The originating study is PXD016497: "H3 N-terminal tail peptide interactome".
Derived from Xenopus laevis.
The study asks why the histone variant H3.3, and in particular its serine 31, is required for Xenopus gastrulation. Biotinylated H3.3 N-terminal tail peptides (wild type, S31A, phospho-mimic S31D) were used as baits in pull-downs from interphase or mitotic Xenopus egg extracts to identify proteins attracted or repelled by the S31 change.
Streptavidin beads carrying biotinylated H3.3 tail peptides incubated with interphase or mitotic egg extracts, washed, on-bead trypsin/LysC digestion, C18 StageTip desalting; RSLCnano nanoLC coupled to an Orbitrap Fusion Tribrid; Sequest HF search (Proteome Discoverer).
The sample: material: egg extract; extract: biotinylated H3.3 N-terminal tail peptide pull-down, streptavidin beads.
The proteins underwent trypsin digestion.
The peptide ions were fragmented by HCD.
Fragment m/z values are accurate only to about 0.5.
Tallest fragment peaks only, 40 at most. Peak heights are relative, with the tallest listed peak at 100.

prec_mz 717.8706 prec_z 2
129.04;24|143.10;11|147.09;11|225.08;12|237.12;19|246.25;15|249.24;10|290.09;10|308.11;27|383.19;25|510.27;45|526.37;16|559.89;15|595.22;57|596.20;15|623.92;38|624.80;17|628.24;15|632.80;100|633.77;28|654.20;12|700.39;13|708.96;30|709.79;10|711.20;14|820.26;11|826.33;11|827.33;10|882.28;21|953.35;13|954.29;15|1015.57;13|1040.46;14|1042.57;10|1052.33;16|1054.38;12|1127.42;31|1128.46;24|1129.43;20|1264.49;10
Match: AVHSDVDSAAVHVK
Confidence: confident, 99%
PTMs: none
Elemental formula: C61H99N19O21
Intensity explained: 67%
Bond coverage: 11 of 13
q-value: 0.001
Specificity: one end was not made by the enzyme
Residues the ladder does not order: A1-V2, S8-A9
Peaks accounted for: 129.04 is y1-H2O; 143.10 is a2; 147.09 is y1; 246.25 is y2; 290.09 is b3-H2O; 308.11 is b3; 383.19 is y3; 510.27 is b5; 595.22 is b12^2; 623.92 is y12-H2O^2 or y6; 632.80 is y12^2; 708.96 is p-H2O^2; 711.20 is y7; 826.33 is y8; 882.28 is b9; 953.35 is b10; 1040.46 is y10; 1052.33 is b11; 1127.42 is y11; 1128.46 is y11 13C; 1264.49 is y12